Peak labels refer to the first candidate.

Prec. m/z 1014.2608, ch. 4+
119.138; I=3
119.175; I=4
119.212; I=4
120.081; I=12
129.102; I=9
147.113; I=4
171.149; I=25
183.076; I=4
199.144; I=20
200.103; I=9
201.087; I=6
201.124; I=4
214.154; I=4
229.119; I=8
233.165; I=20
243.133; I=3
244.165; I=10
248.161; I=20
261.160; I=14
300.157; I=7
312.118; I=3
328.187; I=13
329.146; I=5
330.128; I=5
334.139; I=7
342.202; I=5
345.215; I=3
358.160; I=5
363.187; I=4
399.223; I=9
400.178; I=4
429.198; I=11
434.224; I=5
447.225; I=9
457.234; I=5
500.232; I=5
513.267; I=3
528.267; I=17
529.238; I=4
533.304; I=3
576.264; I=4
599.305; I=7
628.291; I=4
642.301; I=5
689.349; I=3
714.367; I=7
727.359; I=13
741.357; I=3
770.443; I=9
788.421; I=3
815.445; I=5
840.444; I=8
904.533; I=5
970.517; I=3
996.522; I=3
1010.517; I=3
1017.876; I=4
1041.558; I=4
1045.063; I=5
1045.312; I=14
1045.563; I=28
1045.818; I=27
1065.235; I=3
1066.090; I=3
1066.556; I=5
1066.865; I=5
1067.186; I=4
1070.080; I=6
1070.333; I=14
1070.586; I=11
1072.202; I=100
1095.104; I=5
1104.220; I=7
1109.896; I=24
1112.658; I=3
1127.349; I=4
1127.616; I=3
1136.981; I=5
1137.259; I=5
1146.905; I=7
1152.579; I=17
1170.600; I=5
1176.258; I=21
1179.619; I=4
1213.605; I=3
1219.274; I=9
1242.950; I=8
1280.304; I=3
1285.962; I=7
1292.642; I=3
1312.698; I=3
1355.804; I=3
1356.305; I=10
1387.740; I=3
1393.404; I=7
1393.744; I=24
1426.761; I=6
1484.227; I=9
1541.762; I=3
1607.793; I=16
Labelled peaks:
m/z 147.113: y(1)
m/z 248.161: y(2)
m/z 363.187: y(3)
m/z 434.224: y(4)
m/z 714.367: y(12)^2
m/z 1607.793: y(29)^2
m/z 1072.202: y(29)^3
m/z 1109.896: y(30)^3
m/z 1152.579: y(31)^3
m/z 1176.258: y(32)^3
m/z 1219.274: y(33)^3
m/z 1242.950: y(34)^3
m/z 1285.962: y(35)^3
m/z 199.144: b(2)
m/z 328.187: b(3)
m/z 399.223: b(4)
m/z 528.267: b(5)
m/z 599.305: b(6)
m/z 727.359: b(7)
m/z 840.444: b(8)
m/z 129.102: y(1)-H2O
m/z 171.149: a(2)
m/z 183.076: internal-EA-H2O
m/z 200.103: internal-AQ
m/z 201.087: internal-EA
m/z 201.124: internal-VE-CO
m/z 229.119: internal-VE
m/z 300.157: internal-VEA
m/z 312.118: internal-EAE-H2O
m/z 329.146: internal-EAQ
m/z 330.128: internal-EAE
m/z 429.198: internal-VEAE
m/z 120.081: imm F
Top hit: VVEAEAQIPMAMAEAFRNGNLGVLDYARYQNVVADTK
ID confidence: 90%
Modified residues: none
Theoretical neutral mass: 4053.0088 Da
Mass error: +1.3 ppm
Explained intensity: 51%
Bond coverage: 12 of 36
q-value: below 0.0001
Source protein: Flotillin-like protein FloA (floA, B2UQ16)
Protein's organism: Akkermansia muciniphila
Measured neutral mass: 4053.014 Da

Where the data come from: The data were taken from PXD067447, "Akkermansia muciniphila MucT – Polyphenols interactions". Organism(s): Akkermansia muciniphila ATCC BAA-835. Conditions of this sample: strain: MucT (ATCC BAA-835); material: cells; medium: basal medium; treatment: vehicle control; time: 12 h. Cleaved with trypsin. Tandem mass spectra were obtained on Orbitrap Exploris 480 by means of HCD fragmentation.